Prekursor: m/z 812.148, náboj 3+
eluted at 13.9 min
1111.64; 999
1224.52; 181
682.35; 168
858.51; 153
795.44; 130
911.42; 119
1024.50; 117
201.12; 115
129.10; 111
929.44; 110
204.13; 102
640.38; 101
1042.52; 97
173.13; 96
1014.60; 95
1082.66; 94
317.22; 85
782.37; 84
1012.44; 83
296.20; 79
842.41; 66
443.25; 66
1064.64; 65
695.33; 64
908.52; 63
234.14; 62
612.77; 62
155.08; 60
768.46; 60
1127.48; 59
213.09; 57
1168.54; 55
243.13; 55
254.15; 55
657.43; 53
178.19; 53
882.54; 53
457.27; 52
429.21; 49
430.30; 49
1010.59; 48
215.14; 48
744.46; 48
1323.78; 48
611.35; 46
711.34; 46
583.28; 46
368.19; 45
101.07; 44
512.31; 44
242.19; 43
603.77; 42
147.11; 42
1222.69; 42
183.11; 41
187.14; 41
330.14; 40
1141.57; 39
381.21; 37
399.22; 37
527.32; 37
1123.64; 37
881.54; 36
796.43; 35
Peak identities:
y(1) +K	147.11
y(2) +G	204.13
y(3) +L	317.22
y(4) +I	430.30
y(7) +GAV	657.43
y(8) +S	744.46
y(9) +N	858.51
y(11) +GV	1014.60
y(12) +P	1111.64
b(2) +VT	201.12
b(4) +LE	443.25
b(10)	1082.66
b(12) +LQ	1323.78
y(1)-H2O	129.10
y(13)-NH3	1222.69
y(13)-H2O²⁺	611.35
b(2)-H2O	183.11
b(3)-H2O	296.20
b(10)-H2O	1064.64
a(2)	173.13
int PG	155.08
int TL-CO	187.14
int TL	215.14
int LK	242.19
int LE	243.13
int PGV	254.15
int NSGA	330.14
int PGVN	368.19
int PLST	399.22
int TLEL	457.27
int PLSTL	512.31
imm. Q	101.07
Candidate sequences:
#1 VTLELKPLSTLQPGVNSGAVILGK (99%)
Chemical formula: C110H192N28O33; Calculated mass: 2433.4207 Da; Share of listed intensity explained: 57%

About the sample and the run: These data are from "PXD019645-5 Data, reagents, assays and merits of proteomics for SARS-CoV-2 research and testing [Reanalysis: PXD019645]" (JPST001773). Proteins were digested with trypsin. MS/MS acquired on Orbitrap Fusion Lumos.